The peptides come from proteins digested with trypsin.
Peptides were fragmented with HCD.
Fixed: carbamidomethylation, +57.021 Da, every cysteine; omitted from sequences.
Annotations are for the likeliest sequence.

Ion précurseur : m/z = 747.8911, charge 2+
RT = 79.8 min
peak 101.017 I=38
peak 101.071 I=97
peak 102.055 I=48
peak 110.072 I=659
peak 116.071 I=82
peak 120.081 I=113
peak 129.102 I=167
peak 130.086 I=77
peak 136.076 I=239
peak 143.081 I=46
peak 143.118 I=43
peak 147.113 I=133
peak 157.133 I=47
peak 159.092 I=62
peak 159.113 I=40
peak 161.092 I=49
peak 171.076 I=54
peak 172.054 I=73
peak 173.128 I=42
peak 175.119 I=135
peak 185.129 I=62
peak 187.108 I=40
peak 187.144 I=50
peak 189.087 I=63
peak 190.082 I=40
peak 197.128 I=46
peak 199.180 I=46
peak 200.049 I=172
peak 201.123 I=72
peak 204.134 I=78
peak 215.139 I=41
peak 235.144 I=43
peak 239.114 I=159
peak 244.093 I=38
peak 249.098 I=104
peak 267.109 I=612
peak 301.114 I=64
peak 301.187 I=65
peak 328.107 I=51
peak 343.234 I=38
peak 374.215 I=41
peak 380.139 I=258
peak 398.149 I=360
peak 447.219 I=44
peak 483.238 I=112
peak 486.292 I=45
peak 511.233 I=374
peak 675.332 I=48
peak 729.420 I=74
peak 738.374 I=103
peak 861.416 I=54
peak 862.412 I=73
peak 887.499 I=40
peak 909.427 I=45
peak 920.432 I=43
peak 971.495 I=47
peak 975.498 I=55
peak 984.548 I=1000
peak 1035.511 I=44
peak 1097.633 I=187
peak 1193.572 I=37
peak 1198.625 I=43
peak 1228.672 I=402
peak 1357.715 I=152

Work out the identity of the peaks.
y1: 175.119
y3: 374.215
y6: 729.420
y8: 887.499
y9: 984.548
y10: 1097.633
y11: 1228.672
y12: 1357.715
b2: 267.109
b3: 398.149
b4: 511.233
b2-H2O: 249.098
b3-H2O: 380.139
a2: 239.114
a4: 483.238
internal SL-CO: 173.128
internal SL: 201.123
Q immonium: 101.071
E immonium: 102.055
H immonium: 110.072

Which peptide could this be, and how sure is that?
HEMLPASLIQ[Deamidated]AQR (0.95)